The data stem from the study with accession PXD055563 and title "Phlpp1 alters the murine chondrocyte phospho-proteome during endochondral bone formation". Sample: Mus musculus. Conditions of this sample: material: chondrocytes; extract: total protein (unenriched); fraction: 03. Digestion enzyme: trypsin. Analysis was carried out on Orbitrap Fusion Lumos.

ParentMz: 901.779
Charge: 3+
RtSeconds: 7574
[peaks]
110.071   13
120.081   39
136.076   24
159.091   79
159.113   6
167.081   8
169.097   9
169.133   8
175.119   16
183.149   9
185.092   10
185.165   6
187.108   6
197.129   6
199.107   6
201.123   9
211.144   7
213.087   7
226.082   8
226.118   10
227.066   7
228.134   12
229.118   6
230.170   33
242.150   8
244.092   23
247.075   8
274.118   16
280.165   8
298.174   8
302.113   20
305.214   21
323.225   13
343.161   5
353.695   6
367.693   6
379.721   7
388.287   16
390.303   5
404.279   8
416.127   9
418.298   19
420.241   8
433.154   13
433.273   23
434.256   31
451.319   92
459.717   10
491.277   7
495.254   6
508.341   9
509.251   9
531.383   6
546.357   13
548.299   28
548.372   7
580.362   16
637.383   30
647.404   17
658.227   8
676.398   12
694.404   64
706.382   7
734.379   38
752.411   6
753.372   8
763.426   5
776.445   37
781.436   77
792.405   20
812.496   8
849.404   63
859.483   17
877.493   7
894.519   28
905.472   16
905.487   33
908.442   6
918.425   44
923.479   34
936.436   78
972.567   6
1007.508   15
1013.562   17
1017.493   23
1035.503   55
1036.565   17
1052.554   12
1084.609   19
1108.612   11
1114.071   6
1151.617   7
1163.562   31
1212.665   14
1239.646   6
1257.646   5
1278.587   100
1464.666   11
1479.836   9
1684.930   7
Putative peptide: (+304.21)-EGGWDSVQDWMDVLSGGEK(+304.21)
Reliability: high, 99%
Modifications: a TMTpro tag on the N-terminus and a TMTpro tag on K19; Chemical formula: C106[13C]14H181N25[15N]4O39S; Theoretical neutral mass: 2702.3143 Da; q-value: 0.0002; Protein match: ATP-binding cassette sub-family D member 3 (Abcd3, P55096); Measured neutral mass: 2702.315 Da
Peak labels: [(159.091, "imm W"), (159.113, "internal SV-CO"), (169.097, "internal SV-H2O"), (187.108, "internal SV"), (201.123, "internal LS"), (228.134, "internal VQ"), (244.092, "internal QD"), (247.075, "internal MD"), (274.118, "internal WD-CO"), (302.113, "internal WD"), (305.214, "cleaved tag"), (343.161, "internal VQD"), (433.154, "internal DWM"), (434.256, "b1+"), (451.319, "y1+"), (491.277, "b2+"), (548.299, "b3+"), (580.362, "y2+"), (637.383, "y3+"), (676.398, "y4-H2O+"), (694.404, "y4+"), (706.382, "a4+"), (734.379, "b4+"), (763.426, "y5-H2O+"), (781.436, "y5+"), (849.404, "b5+"), (877.493, "y6-NH3+"), (894.519, "y6+"), (908.442, "a6+"), (918.425, "b6-H2O+"), (936.436, "b6+"), (1007.508, "a7+"), (1017.493, "b7-H2O+"), (1035.503, "b7+"), (1108.612, "y8+"), (1163.562, "b8+"), (1239.646, "y9+"), (1278.587, "b9+"), (1464.666, "b10+")]